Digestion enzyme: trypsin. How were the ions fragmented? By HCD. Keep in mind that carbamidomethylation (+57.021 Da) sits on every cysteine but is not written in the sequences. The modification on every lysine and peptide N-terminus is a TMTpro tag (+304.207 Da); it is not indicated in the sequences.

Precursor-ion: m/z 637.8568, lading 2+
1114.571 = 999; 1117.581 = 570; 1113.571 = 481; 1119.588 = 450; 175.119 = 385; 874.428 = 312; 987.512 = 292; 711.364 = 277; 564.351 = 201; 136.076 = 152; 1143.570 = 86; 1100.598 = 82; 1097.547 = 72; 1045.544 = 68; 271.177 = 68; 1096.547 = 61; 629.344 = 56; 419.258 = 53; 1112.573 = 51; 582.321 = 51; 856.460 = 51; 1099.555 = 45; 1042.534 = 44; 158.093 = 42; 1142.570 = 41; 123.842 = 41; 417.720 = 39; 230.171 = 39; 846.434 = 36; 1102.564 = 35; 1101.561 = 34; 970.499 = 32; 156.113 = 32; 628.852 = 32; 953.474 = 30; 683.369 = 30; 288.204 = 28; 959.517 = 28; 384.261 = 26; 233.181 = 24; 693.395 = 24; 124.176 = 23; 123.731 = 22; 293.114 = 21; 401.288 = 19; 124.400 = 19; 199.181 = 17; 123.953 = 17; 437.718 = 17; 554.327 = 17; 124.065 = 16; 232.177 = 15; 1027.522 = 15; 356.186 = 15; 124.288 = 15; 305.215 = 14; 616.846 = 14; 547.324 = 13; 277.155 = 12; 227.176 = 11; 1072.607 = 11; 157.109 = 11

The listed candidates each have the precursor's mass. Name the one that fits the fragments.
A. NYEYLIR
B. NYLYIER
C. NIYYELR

Answer: A

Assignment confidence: high, 99%
Labelled peaks: 175.119 y1, 288.204 y2, 401.288 y3, 564.351 y4, 693.395 y5, 856.460 y6, 419.258 b1, 582.321 b2, 711.364 b3, 874.428 b4, 987.512 b5, 1100.598 b6, 157.109 y1-H2O, 158.093 y1-NH3, 271.177 y2-NH3, 384.261 y3-NH3, 547.324 y4-NH3, 554.327 a2, 683.369 a3, 846.434 a4, 959.517 a5, 1072.607 a6, 628.852 parent-H2O²⁺, 629.344 parent-NH3²⁺, 136.076 Y immonium, 305.215 intact tag